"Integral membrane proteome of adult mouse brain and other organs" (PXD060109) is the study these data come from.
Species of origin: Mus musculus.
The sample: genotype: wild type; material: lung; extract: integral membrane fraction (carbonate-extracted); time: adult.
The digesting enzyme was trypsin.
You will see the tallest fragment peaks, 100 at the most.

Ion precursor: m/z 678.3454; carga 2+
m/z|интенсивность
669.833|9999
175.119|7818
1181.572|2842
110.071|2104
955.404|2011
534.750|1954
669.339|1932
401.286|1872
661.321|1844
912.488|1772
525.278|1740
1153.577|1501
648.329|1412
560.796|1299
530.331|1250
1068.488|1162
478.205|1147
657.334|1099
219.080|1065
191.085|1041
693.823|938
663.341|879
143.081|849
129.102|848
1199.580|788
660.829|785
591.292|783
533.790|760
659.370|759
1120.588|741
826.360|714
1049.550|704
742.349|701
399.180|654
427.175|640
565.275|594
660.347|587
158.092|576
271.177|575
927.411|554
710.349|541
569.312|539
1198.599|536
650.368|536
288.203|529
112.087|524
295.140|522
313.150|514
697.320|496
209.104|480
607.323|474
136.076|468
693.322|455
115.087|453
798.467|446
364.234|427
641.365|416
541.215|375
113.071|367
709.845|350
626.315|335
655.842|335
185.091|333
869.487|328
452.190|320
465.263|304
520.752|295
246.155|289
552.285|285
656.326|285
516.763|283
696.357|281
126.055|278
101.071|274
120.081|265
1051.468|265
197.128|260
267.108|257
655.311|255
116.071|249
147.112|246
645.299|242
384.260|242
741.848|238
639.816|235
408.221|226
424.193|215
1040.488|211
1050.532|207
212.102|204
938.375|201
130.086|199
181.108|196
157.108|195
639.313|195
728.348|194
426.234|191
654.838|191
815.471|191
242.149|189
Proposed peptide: SMAHNREELLR
Probability correct: 0.99
Other possibilities: n/a
Mods: none; Elemental formula: C55H94N20O18S; Mass error: -1.0 ppm; Bonds covered: 9 of 10; Protein: Band 3 anion transport protein (Slc4a1, P04919); Measured neutral mass: 1354.676 Da; Residues whose order the peaks leave open: S1-M2
What each peak is: {"y1": 175.119, "y2": 288.203, "y3": 401.286, "y4": 530.331, "y5": 659.370, "y6": 815.471, "y7++": 465.263, "y8++": 533.790, "y9++": 569.312, "b2": 219.080, "b4": 427.175, "b5": 541.215, "b6": 697.320, "b7": 826.360, "b8": 955.404, "b8++": 478.205, "b9": 1068.488, "b9++": 534.750, "b10": 1181.572, "b10++": 591.292, "y1-H2O": 157.108, "y1-NH3": 158.092, "y2-NH3": 271.177, "y3-NH3": 384.260, "y5-H2O": 641.365, "y7-NH3": 912.488, "y8-NH3": 1049.550, "y8-NH3++": 525.278, "y9-NH3": 1120.588, "y9-NH3++": 560.796, "y10-NH3++": 626.315, "b8-NH3": 938.375, "b9-NH3": 1051.468, "a2": 191.085, "a4": 399.180, "a8": 927.411, "a9": 1040.488, "a10": 1153.577, "p-H2O++": 669.339, "p-NH3++": 669.833, "int(AH-CO)": 181.108, "int(AH)": 209.104, "imm. H": 110.071, "imm. R-NH3": 112.087}